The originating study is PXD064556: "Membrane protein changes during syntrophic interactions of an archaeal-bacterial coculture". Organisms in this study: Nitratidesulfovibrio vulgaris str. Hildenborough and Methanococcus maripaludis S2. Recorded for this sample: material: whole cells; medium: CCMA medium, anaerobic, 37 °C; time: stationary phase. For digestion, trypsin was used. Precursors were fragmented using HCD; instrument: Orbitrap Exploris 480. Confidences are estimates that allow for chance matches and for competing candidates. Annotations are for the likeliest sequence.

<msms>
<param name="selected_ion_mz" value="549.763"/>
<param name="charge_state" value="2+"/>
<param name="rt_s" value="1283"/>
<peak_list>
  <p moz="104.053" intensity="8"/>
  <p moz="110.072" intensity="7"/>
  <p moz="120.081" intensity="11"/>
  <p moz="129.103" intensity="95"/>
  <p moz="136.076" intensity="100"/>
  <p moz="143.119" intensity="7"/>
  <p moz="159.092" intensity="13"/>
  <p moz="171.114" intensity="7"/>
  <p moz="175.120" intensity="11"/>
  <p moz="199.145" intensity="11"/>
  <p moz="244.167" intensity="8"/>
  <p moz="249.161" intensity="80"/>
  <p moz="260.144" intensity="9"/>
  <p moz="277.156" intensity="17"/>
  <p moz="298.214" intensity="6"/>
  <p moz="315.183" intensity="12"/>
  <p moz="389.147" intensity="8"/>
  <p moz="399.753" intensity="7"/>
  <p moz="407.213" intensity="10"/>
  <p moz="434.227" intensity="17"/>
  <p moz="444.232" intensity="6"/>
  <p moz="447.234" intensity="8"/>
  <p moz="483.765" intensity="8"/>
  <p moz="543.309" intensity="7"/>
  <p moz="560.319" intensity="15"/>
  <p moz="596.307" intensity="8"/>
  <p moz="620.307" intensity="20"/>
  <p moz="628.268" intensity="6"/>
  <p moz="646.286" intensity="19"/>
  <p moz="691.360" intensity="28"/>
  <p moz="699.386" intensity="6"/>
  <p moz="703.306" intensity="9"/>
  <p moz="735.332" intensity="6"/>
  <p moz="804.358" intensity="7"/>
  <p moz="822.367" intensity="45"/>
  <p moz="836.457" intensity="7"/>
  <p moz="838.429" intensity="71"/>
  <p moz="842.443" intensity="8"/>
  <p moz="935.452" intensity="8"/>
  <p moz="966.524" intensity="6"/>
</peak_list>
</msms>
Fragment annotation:
- y(4)+, 434.227
- y(5)+, 620.307
- y(6)+, 735.332
- y(7)+, 822.367
- y(8)+, 935.452
- b(2)+, 277.156
- y(7)-H2O+, 804.358
- a(2)+, 249.161
- internal-WK, 315.183
- internal-SDW, 389.147
- immonium Y, 136.076
- immonium W, 159.092
Best hit: YLSDWKEGT (99%)
Modifications: none
Calculated monoisotopic mass: 1097.5029 Da
Share of listed intensity explained: 45%
Cleavages seen: 5 of 8
From protein: S-inosyl-L-homocysteine hydrolase (ahcY, Q6LYR8)
Protein's organism: Methanococcus maripaludis
Precursor neutral mass: 1097.511 Da
Order taken from the database: K6-T9